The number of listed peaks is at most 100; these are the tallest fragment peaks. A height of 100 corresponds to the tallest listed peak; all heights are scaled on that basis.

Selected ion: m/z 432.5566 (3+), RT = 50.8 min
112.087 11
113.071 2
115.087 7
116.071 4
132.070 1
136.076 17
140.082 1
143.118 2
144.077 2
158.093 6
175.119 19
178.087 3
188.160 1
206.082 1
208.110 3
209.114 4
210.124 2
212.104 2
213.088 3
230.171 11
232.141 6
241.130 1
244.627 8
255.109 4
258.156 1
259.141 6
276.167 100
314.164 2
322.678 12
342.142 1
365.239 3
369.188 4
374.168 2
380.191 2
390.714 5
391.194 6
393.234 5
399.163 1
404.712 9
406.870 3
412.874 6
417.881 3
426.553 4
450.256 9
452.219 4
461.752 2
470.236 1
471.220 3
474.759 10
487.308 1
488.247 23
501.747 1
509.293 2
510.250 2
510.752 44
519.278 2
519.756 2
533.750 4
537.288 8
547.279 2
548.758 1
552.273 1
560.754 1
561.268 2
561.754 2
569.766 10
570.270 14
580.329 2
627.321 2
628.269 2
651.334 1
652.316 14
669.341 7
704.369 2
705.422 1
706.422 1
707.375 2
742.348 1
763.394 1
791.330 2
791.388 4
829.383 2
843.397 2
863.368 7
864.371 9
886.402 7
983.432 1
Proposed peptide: [+229.1629]-YGSDRPDTR, high
Monoisotopic mass: 1294.6469 Da | Precursor error: +0.8 ppm | Matched intensity: 70% | Backbone bonds with an ion: 8 of 8 | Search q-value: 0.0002 | Precursor neutral mass: 1294.648 Da
Marked peaks:
112.087 → immonium R-NH3
136.076 → immonium Y
158.093 → y1-NH3
175.119 → y1
213.088 → PD internal
230.171 → intact tag
244.627 → y4²⁺
258.156 → y2-H2O
259.141 → y2-NH3
276.167 → y2
314.164 → y5-NH3²⁺
322.678 → y5²⁺
365.239 → a1
369.188 → DRP internal
374.168 → y3-NH3
380.191 → y6²⁺
391.194 → y3
393.234 → b1
404.712 → b5²⁺
426.553 → prec-H2O³⁺
450.256 → b2
452.219 → y8²⁺
470.236 → y4-H2O
471.220 → y4-NH3
488.247 → y4
501.747 → b7-H2O²⁺
509.293 → a3
510.752 → b7²⁺
519.278 → b3-H2O
537.288 → b3
552.273 → b8-H2O²⁺
627.321 → y5-NH3
652.316 → b4
742.348 → y6-NH3
791.388 → b5-NH3
829.383 → y7-NH3
886.402 → y8-NH3

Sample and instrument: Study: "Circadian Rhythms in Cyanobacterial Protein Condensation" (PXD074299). The sample was obtained from Synechococcus elongatus PCC 7942 = FACHB-805. Recorded for this sample: strain: PCC 7942; time: dawn; extract: soluble supernatant fraction. The protein sample was treated with trypsin for digestion. For these measurements the instrument was Orbitrap Fusion Lumos and fragmentation was done by HCD.